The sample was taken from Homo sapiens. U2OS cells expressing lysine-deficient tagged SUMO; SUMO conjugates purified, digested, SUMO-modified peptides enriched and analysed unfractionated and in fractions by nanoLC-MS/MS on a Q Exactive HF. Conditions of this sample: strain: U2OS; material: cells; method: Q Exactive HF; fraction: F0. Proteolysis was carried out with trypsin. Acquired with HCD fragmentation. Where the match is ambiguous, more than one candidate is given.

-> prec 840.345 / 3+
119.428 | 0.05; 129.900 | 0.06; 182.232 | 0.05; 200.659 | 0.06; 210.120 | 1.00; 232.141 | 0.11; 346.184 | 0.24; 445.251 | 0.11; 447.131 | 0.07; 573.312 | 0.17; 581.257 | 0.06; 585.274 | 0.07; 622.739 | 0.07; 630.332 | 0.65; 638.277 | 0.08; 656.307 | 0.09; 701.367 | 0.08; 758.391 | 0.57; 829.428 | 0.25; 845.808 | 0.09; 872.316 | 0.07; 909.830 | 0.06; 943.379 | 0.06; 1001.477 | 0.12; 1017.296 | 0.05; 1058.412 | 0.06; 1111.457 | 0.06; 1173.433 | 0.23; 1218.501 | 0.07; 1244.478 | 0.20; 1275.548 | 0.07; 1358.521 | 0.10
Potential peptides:
  RAAGGGDAGDDDDAGGC(cam)GDAGAGGAVNGR 99%
Explained intensity: 71% | Bond coverage: 16 of 28 | Observed mass: 2518.013 Da | Residues the ladder does not order: R1-D7, G9-D11, G18-D19, G24-A25, G28-R29
Peaks accounted for: y2 +GR at 232.141, y3 +N at 346.184, y4 +V at 445.251, y6 +GA at 573.312, y7 +G at 630.332, y8 +A at 701.367, y9 +G at 758.391, y10 +A at 829.428, y12 +GD at 1001.477, y13++ +C(cam) at 581.257, y15 +GG at 1275.548, y15++ at 638.277, b7 at 585.274, b8 +A at 656.307, b11 +GDD at 943.379, b12 +D at 1058.412, b13 +D at 1173.433, b14 +A at 1244.478, b14++ at 622.739, b16 +GG at 1358.521, b19++ +C(cam)GD at 845.808, b21++ +AG at 909.830, b20-H2O++ at 872.316